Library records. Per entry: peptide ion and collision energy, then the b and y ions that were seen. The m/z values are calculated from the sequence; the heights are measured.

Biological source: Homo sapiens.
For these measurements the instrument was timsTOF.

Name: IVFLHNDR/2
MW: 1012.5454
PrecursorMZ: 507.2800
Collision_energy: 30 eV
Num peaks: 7
360.228 364 b3+
404.189 382 y3+
541.248 587 y4+
610.371 343 b5+
654.332 999 y5+
801.400 609 y6+
900.469 184 y7+

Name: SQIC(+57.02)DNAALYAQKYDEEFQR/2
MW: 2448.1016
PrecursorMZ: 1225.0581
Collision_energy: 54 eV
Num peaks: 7
450.246 999 y3+
579.289 225 y4+
708.331 517 y5+
823.358 707 y6+
986.421 573 y7+
1114.516 471 y8+
1589.759 101 y12+

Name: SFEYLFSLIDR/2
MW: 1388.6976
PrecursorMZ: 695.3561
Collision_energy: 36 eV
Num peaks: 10
235.108 978 b2+
364.150 259 b3+
516.314 238 y4+
527.214 405 b4+
603.346 328 y5+
640.298 517 b5+
750.414 999 y6+
863.499 489 y7+
1026.562 426 y8+
1155.604 356 y9+

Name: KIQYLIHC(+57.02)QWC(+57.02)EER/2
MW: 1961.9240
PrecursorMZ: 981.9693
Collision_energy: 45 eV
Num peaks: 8
533.308 768 b4+
646.392 768 b5+
759.476 722 b6+
779.314 615 y5+
907.373 907 y6+
1067.403 922 y7+
1204.462 999 y8+
1317.546 277 y9+

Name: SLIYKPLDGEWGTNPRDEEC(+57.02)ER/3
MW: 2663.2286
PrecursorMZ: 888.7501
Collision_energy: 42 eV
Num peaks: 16
314.207 484 b3+
477.271 960 b4+
593.235 630 y4+
722.277 515 y5+
774.828 753 y12++
836.422 384 b15++
867.860 999 y14++
914.473 807 b16++
981.916 407 y16++
1030.442 730 y17++
1036.508 377 b18++
1094.490 753 y18++
1116.594 192 b10+
1176.021 346 y19++
1181.044 315 b20++
1232.563 461 y20++

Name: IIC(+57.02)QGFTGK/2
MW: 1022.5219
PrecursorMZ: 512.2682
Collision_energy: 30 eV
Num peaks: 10
227.175 96 b2+
305.182 183 y3+
387.206 86 b3+
452.250 69 y4+
509.272 234 y5+
515.265 73 b4+
637.330 201 y6+
797.361 999 y7+
877.424 38 b8+
910.445 319 y8+

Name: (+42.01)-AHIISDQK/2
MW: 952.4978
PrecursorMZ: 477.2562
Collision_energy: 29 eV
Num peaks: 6
275.171 999 y2+
390.198 428 y3+
477.230 989 y4+
477.282 938 b4+
590.314 948 y5+
679.341 887 b6+

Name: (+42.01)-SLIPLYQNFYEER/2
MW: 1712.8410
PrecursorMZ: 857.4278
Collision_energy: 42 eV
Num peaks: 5
433.204 869 y3+
596.267 999 y4+
743.336 503 y5+
857.379 853 y6+
857.477 910 b7+

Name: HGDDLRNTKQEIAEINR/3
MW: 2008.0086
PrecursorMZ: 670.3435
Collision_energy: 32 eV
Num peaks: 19
358.208 238 y6++
402.246 387 y3+
425.142 630 b4+
519.260 321 b9++
531.289 297 y4+
538.226 357 b5+
583.289 482 b10++
602.326 999 y5+
647.810 505 b11++
704.352 488 b12++
715.410 428 y6+
844.452 309 y7+
850.458 761 y14++
907.971 422 y15++
909.417 351 b8+
936.482 511 y16++
972.511 422 y8+
1165.571 262 b10+
1315.696 220 y11+

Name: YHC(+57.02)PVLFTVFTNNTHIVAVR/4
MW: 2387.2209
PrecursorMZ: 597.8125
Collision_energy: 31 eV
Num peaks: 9
636.346 999 y11++
657.281 571 b5+
685.881 908 y12++
694.436 260 y6+
770.365 779 b6+
795.484 506 y7+
809.939 714 y14++
917.434 376 b7+
1107.562 506 b19++

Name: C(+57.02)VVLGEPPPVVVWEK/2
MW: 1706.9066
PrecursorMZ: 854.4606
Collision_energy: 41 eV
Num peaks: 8
260.106 837 b2+
359.175 408 b3+
472.259 999 b4+
529.280 359 b5+
561.303 633 y4+
1050.598 373 y9+
1179.641 155 y10+
1236.662 331 y11+

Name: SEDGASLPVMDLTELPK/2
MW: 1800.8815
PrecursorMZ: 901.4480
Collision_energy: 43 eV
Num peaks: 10
357.250 548 y3+
460.167 870 b5+
547.199 999 b6+
660.284 696 b7+
700.424 367 y6+
815.451 380 y7+
856.405 64 b9+
946.491 380 y8+
1142.613 702 y10+
1255.697 425 y11+

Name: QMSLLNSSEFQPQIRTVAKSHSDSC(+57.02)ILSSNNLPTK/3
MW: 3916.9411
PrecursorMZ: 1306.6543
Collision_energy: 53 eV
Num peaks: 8
687.349 338 b6+
979.984 309 y18++
980.501 999 b17++
1029.518 301 y19++
1080.042 430 y20++
1235.629 231 b22++
1278.664 191 y23++
1327.190 408 y24++